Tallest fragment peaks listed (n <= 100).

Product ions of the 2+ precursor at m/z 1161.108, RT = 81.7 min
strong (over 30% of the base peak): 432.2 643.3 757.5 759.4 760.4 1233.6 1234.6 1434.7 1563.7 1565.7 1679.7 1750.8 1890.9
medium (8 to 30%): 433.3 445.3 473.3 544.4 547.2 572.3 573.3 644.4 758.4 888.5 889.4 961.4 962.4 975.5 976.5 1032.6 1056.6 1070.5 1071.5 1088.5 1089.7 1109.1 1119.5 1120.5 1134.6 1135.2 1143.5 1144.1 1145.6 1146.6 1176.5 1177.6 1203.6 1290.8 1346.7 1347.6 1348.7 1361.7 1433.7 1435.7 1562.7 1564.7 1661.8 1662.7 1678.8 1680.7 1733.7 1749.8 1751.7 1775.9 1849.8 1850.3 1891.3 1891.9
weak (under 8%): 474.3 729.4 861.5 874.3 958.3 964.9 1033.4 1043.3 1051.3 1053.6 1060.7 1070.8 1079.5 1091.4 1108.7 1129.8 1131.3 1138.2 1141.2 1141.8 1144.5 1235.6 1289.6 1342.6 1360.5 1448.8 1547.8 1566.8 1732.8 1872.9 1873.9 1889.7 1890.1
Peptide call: [TMTpro]-PAVANMSLGGSASDVLDSAVR - near certain
Monoisotopic mass: 2320.2017 Da; Bonds covered: 15 of 20; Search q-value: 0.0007; Protein match: Alkaline serine exoprotease A (KY5_0516c, A0A291Q224); Protein positions: 256-276; Species: Streptomyces formicae; Order taken from the database: P1-A2, V15-L16, S18-R21
Ion assignments: 432.2 [y(4)], 547.2 [y(5)], 759.4 [y(7)], 874.3 [y(8)], 961.4 [y(9)], 1032.6 [y(10)], 1119.5 [y(11)], 1176.5 [y(12)], 1233.6 [y(13)], 1346.7 [y(14)], 1433.7 [y(15)], 1678.8 [y(17)], 1749.8 [y(18)], 473.3 [b(2)], 572.3 [b(3)], 643.3 [b(4)], 757.5 [b(5)], 888.5 [b(6)], 975.5 [b(7)], 1088.5 [b(8)], 1145.6 [b(9)], 1289.6 [b(11)], 1360.5 [b(12)], 1562.7 [b(14)], 1890.1 [b(17)], 1547.8 [y(16)-NH3], 1732.8 [y(18)-NH3], 958.3 [b(7)-NH3], 1070.5 [b(8)-H2O], 1342.6 [b(12)-H2O], 1872.9 [b(17)-NH3], 445.3 [a(2)], 544.4 [a(3)], 729.4 [a(5)], 1661.8 [b(15) or y(17)-NH3], 433.3 [y(4) 13C], 474.3 [b(2) 13C], 573.3 [b(3) 13C], 644.4 [b(4) 13C], 758.4 [b(5) 13C], 889.4 [b(6) 13C], 1033.4 [y(10) 13C], 1089.7 [b(8) 13C], 1120.5 [y(11) 13C], 1873.9 [b(17)-NH3 13C]

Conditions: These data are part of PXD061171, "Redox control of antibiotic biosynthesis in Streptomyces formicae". Origin (species): Streptomyces formicae. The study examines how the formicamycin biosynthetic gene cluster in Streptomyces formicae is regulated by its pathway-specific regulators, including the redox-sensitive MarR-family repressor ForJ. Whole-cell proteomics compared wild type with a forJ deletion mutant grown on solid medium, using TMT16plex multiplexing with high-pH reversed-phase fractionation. Sample details: material: whole-cell biomass; medium: SFM agar; time: 5 days growth. The enzyme used for digestion was trypsin. MS2 spectra: CID, acquired on Orbitrap Eclipse. MS2 resolution: low (0.5 m/z tolerance).